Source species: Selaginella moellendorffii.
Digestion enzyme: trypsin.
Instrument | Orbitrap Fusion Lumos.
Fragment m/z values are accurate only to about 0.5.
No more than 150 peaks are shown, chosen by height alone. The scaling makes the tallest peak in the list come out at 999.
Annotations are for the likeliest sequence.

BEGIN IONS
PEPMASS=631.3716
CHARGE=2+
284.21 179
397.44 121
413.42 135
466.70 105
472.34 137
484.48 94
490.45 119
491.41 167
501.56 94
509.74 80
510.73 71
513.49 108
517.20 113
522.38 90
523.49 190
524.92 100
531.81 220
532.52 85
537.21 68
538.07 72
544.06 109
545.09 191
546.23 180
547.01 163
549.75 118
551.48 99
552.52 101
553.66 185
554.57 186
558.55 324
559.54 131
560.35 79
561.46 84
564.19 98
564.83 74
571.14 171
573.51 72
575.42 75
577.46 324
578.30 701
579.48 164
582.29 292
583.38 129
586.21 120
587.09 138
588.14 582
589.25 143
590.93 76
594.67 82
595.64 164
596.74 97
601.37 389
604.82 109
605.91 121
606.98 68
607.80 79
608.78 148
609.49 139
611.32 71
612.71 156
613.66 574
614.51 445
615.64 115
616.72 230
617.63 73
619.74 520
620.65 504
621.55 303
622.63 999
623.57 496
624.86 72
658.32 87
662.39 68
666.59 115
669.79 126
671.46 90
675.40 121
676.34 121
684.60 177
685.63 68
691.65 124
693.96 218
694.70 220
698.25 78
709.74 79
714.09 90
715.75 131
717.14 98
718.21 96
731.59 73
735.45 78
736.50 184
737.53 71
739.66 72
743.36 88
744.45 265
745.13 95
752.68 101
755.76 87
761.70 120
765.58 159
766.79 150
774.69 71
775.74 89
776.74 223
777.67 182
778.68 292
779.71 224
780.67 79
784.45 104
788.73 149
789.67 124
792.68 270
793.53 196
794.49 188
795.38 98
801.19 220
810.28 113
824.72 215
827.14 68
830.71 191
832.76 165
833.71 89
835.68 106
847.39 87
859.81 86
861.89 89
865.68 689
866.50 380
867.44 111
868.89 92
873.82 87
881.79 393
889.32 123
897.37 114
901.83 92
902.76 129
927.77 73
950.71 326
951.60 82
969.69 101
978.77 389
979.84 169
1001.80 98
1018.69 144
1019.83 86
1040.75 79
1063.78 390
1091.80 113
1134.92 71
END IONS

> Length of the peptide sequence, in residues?
Number of residues: 13.

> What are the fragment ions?
491.41 y5, 578.30 y6 +S, 691.65 y7 +L, 778.68 y8 +S, 865.68 y9 +S, 978.77 y10 +L, 1091.80 y11 +I, 397.44 b4, 484.48 b5 +S, 684.60 b7 +SL, 666.59 b7-H2O, 927.77 b10-H2O, 1040.75 b11-H2O, 622.63 precursor-H2O 2+, 579.48 y6 isotope, 685.63 b7 isotope, 866.50 y9 isotope, 979.84 y10 isotope

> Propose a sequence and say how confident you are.
- VAILSSLSSSLGK [0.99]

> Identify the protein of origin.
TOG domain-containing protein (SELMODRAFT_162851, D8TC20), residues 385 to 397; number of other genes with the same peptide: 1.